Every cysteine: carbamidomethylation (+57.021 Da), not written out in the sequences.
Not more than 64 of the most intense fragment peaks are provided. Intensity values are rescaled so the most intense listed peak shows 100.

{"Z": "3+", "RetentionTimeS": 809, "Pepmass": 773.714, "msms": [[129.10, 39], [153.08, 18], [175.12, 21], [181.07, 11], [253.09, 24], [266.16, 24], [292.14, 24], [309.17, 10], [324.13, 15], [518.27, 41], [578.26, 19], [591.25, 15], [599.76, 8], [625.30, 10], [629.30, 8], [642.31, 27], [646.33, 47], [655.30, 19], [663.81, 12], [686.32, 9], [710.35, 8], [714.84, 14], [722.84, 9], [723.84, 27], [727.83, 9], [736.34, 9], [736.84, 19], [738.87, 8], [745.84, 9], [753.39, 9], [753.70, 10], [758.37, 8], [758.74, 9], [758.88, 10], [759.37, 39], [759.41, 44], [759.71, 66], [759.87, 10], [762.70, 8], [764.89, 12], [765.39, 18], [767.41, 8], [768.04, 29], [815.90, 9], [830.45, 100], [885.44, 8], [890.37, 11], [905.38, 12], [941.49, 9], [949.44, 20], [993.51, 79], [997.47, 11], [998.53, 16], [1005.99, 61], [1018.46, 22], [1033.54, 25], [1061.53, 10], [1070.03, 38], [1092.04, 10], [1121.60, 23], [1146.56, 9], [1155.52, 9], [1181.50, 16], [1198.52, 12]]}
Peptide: [+43.0058]-HKISREECDKYALQSQQR
Match probability: 99%
Mods: carbamylation on the N-terminus; Elemental formula: C95H155N33O33S; Theoretical neutral mass: 2318.1186 Da; Matched intensity: 53%; Bond coverage: 10 of 17; Source protein: 3-ketoacyl-CoA thiolase, mitochondrial (ACAA2, P42765); Position in protein: 172-189; Protein's organism: Homo sapiens; Neutral mass: 2318.120 Da
Peak annotations:
153.08  a1
175.12  y1
181.07  b1
292.14  b2-NH3
309.17  b2
518.27  y4
591.25  b9-NH3++
599.76  b9++
629.30  y5-NH3
646.33  y5
655.30  b10-NH3++
663.81  b10++
736.34  b11-H2O++
736.84  b11-NH3++
759.41  y6
768.04  precursor-NH3+++
830.45  y7
949.44  y15++
993.51  y8
997.47  y16-NH3++
1005.99  y16++
1070.03  y17++
1121.60  y9
1181.50  b9-NH3
1198.52  b9

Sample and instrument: Sample organism: Homo sapiens. Conditions of this sample: clinical group: histologically normal; time: adult; material: natural killer cells; extract: basic reversed-phase peptide fractionation; method: basic reversed-phase fractionation, LTQ Orbitrap Elite; fraction: 16. Proteolysis was carried out with trypsin. Fragmentation technique: HCD.